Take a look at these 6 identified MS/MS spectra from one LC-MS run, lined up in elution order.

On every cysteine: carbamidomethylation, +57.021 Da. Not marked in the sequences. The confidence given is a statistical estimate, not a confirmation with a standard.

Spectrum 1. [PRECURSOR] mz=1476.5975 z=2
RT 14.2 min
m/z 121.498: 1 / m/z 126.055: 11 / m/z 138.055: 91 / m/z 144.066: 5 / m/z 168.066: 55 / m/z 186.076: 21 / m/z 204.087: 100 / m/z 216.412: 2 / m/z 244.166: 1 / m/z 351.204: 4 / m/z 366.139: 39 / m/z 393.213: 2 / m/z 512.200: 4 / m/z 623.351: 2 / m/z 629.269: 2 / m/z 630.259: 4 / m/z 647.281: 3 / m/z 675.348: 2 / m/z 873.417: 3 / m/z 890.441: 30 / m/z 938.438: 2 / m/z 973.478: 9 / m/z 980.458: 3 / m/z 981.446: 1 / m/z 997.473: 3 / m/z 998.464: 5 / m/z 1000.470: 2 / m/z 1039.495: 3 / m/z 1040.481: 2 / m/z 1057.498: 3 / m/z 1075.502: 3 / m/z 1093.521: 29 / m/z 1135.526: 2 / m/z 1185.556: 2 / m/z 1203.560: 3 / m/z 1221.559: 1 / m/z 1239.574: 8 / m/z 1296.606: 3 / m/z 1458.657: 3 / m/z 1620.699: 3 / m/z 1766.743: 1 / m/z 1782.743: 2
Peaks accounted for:
mz,ion
244.166,y2
675.348,y6
647.281,b6
629.269,b6-H2O
630.259,b6-NH3
138.055,HexNAc fragment oxonium
144.066,HexNAc fragment oxonium
168.066,HexNAc-2H2O oxonium
186.076,HexNAc-H2O oxonium
204.087,HexNAc oxonium
366.139,HexHexNAc oxonium
512.200,HexHexNAcFuc oxonium
890.441,Y0
1093.521,Y1
1239.574,Y1+Fuc
1296.606,Y2
1458.657,Y3
1620.699,Y4
1782.743,Y5
Putative peptide: NTTGCLPK plus an N-glycan near 2061 Da; its composition is open, taking the precursor as the M+1 isotope peak
Assignment confidence: fairly high, 90%

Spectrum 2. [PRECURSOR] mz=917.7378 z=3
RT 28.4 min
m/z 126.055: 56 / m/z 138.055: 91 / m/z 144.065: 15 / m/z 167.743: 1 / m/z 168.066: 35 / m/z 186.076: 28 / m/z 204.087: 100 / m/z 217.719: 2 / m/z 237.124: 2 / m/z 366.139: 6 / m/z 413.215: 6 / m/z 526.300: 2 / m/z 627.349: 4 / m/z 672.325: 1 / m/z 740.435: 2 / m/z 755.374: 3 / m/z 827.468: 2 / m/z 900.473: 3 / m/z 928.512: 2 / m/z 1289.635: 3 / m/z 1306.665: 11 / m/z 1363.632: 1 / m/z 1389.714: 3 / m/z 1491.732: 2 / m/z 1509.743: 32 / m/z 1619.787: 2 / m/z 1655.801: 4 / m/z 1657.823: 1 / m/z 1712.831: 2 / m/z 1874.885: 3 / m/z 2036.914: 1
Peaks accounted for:
mz,ion
413.215,y3
526.300,y4
627.349,y5
740.435,y6
827.468,y7
928.512,y8
237.124,a2
138.055,HexNAc fragment oxonium
144.065,HexNAc fragment oxonium
168.066,HexNAc-2H2O oxonium
186.076,HexNAc-H2O oxonium
204.087,HexNAc oxonium
366.139,HexHexNAc oxonium
755.374,Y1++
1306.665,Y0
1509.743,Y1
1655.801,Y1+Fuc
1712.831,Y2
1874.885,Y3
2036.914,Y4
Putative peptide: TYN[+1444.5339]TSITIHEK
Assignment confidence: fairly high, 90%

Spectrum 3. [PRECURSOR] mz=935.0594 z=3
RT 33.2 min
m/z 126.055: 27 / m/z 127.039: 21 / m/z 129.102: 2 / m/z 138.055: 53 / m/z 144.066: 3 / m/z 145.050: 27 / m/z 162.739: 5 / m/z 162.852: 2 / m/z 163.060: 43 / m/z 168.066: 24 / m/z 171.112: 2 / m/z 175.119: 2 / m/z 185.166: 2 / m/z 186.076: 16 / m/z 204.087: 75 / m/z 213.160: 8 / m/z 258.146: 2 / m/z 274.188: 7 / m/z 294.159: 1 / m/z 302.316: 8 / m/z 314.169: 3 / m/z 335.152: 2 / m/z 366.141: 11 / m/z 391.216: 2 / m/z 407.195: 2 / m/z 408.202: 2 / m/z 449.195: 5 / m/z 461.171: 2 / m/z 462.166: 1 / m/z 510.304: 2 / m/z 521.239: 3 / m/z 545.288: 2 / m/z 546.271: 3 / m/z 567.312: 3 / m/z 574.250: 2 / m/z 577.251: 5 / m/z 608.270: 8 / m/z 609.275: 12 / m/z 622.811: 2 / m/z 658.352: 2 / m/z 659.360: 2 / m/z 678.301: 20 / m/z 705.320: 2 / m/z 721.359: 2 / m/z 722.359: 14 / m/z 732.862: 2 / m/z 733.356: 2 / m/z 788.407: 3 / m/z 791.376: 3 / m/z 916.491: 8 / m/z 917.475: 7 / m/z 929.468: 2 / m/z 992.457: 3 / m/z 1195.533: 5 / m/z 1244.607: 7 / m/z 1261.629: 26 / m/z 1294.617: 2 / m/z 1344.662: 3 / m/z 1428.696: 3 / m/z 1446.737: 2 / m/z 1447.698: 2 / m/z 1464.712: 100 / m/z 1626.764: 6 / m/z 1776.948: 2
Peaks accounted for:
mz,ion
175.119,y1
335.152,y2
449.195,y3
577.251,y4
678.301,y5
791.376,y6
992.457,y8
546.271,y9++
171.112,b2
567.312,b6-NH3
138.055,HexNAc fragment oxonium
144.066,HexNAc fragment oxonium
168.066,HexNAc-2H2O oxonium
186.076,HexNAc-H2O oxonium
204.087,HexNAc oxonium
366.141,HexHexNAc oxonium
732.862,Y1++
1261.629,Y0
1464.712,Y1
185.166,internal LV-CO
213.160,internal LV
Putative peptide: GLVSN[+1540.5285]ITQNCR at M+1
Assignment confidence: fairly high, 90%

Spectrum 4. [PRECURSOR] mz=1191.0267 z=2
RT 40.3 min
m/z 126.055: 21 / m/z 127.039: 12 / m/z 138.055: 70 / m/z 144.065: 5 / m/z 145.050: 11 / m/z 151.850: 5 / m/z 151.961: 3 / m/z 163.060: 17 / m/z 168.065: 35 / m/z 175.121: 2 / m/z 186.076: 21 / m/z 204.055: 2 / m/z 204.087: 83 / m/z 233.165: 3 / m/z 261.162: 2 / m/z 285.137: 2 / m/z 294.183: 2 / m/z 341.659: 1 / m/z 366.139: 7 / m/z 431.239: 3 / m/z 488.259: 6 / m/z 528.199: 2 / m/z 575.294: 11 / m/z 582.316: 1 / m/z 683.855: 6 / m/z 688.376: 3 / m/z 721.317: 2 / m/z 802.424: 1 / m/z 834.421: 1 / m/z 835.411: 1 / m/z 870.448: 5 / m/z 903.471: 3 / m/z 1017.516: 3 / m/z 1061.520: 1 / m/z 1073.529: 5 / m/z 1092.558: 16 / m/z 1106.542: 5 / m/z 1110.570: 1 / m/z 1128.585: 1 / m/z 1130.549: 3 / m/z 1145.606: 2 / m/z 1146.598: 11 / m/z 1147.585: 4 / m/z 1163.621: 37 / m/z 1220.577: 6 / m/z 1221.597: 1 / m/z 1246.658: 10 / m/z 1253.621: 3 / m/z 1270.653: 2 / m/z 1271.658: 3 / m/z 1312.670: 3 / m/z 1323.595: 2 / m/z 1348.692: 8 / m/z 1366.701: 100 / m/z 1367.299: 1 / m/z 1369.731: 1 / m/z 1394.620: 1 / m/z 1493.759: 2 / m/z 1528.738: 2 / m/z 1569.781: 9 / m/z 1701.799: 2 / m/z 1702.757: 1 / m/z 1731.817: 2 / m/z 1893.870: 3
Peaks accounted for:
mz,ion
294.183,y2
431.239,y3
488.259,y4
575.294,y5
688.376,y6
802.424,y7
903.471,y8
261.162,b2
870.448,b8
1017.516,b9
233.165,a2
138.055,HexNAc fragment oxonium
144.065,HexNAc fragment oxonium
168.065,HexNAc-2H2O oxonium
186.076,HexNAc-H2O oxonium
204.087,HexNAc oxonium
366.139,HexHexNAc oxonium
528.199,Hex2HexNAc oxonium
582.316,Y0++
683.855,Y1++
1163.621,Y0
1366.701,Y1
1569.781,Y2
1731.817,Y3
1893.870,Y4
285.137,internal HF
Putative peptide: IFTN[+1216.4229]ISGHFK at M+1
Assignment confidence: fairly high, 90%

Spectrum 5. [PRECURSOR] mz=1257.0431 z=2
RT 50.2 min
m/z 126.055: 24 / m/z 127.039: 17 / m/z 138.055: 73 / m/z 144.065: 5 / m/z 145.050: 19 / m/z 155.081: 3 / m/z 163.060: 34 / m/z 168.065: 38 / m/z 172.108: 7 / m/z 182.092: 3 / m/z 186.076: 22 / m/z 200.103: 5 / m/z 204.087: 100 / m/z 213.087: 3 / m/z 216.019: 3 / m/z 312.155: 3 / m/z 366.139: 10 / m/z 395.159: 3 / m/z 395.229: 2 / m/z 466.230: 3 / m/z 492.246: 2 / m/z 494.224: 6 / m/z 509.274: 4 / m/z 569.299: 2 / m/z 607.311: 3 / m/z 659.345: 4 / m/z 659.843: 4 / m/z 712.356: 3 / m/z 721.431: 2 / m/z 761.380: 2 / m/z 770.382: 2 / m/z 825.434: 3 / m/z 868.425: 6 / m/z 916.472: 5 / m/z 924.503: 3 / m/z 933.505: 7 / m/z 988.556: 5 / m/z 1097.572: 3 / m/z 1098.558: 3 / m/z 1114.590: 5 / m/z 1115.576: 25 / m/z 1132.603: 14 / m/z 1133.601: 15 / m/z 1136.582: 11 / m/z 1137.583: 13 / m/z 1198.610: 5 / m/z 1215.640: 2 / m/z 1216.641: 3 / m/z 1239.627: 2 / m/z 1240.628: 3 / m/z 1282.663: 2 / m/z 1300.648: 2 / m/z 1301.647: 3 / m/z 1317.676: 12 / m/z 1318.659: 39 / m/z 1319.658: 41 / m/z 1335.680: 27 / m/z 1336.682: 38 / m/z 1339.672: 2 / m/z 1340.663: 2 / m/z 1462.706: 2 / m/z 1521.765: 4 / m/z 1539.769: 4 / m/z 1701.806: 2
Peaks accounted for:
mz,ion
395.229,y3
509.274,y4
721.431,y6
933.505,y8
200.103,b2
492.246,y4-NH3
916.472,y8-NH3
182.092,b2-H2O
395.159,b4-NH3
494.224,b5-NH3
607.311,b6-NH3
868.425,b8-NH3
172.108,a2
138.055,HexNAc fragment oxonium
144.065,HexNAc fragment oxonium
168.065,HexNAc-2H2O oxonium
186.076,HexNAc-H2O oxonium
204.087,HexNAc oxonium
366.139,HexHexNAc oxonium
1132.603,Y0
1335.680,Y1
213.087,internal PD
312.155,internal PDV
1133.601,Y0 iso1
1336.682,Y1 iso1
Putative peptide: QAPDVLN[+1378.4757]FTK at M+2
Assignment confidence: fairly high, 90%

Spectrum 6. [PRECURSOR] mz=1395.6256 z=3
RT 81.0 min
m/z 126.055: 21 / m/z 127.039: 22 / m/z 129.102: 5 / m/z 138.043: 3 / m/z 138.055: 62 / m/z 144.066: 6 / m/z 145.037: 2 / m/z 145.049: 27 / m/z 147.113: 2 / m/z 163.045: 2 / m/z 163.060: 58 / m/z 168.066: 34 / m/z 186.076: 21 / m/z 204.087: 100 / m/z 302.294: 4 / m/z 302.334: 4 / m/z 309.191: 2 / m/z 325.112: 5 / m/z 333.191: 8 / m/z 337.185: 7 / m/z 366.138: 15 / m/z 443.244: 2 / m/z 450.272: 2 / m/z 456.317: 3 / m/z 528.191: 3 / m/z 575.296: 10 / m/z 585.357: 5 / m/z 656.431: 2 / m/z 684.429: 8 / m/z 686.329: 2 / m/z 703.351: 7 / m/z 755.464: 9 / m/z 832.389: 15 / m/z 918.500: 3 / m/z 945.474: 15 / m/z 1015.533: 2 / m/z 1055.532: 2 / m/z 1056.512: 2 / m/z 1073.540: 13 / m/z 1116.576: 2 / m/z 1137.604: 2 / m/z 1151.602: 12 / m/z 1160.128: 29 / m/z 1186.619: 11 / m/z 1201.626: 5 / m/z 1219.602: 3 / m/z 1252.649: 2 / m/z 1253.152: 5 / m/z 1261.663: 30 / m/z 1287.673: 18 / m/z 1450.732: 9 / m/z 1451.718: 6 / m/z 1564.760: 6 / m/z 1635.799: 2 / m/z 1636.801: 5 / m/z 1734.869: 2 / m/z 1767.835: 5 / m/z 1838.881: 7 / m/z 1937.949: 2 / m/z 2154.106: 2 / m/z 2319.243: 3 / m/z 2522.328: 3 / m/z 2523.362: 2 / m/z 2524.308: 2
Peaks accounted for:
mz,ion
147.113,y1
333.191,y2
575.296,y4
703.351,y5
832.389,y6
945.474,y7
1073.540,y8
1186.619,y9
1287.673,y10
1450.732,y11
1564.760,y12
1635.799,y13
1734.869,y14
456.317,b4
585.357,b5
684.429,b6
755.464,b7
129.102,y1-H2O
686.329,y5-NH3
1055.532,y8-H2O
1056.512,y8-NH3
1015.533,b9-NH3
1116.576,b10-NH3
656.431,a6
138.055,HexNAc fragment oxonium
144.066,HexNAc fragment oxonium
168.066,HexNAc-2H2O oxonium
186.076,HexNAc-H2O oxonium
204.087,HexNAc oxonium
366.138,HexHexNAc oxonium
528.191,Hex2HexNAc oxonium
1160.128,Y0++
1261.663,Y1++
2319.243,Y0
2522.328,Y1
1636.801,y13 iso1
Putative peptide: KITIEVAN[+1864.6342]YTLQLEQNQWK at M+1
Assignment confidence: fairly high, 90%

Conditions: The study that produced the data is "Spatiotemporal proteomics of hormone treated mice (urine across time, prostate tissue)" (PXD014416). Organism(s): Mus musculus. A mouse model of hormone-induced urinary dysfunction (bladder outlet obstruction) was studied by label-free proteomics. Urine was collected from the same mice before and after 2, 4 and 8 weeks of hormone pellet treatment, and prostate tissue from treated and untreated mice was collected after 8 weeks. Sample conditions: material: prostate; treatment: untreated; time: 8 weeks. Proteolysis was carried out with trypsin. Instrument: Q Exactive, HCD.